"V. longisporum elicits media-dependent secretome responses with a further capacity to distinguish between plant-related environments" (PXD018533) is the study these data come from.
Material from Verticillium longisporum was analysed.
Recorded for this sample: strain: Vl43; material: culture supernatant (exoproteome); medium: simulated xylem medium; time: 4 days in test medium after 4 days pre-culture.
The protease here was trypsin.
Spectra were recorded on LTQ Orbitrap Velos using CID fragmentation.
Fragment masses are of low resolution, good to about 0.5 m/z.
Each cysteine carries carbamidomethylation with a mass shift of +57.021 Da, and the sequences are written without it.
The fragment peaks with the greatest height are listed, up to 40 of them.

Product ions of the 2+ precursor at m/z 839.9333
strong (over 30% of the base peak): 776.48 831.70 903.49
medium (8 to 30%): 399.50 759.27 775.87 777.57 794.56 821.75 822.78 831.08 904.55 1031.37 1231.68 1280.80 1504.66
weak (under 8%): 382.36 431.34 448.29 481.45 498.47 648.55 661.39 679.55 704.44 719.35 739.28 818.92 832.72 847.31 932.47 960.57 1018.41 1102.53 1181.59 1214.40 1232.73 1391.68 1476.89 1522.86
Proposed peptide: RLEVYDAIAAECLR (secure, 99%)
Modifications: only the fixed ones; Calculated monoisotopic mass: 1677.8508 Da; Precursor error: +0.7 ppm; Cleavages seen: 9 of 13
Peak annotations: b3-NH3 (382.36), y3-NH3 (431.34), y3 (448.29), b4-NH3 (481.45), b4 (498.47), b5 (661.39), y6 (719.35), b6-NH3 (759.27), b6 (776.48), b6 M+1 (777.57), parent-H2O 2+ (831.08), y8 (903.49), y8 M+1 (904.55), a8 (932.47), b8 (960.57), y9 (1018.41), b10 (1102.53), y10 (1181.59), b11 (1231.68), b11 M+1 (1232.73), y11 (1280.80), b13 (1504.66), y13 (1522.86)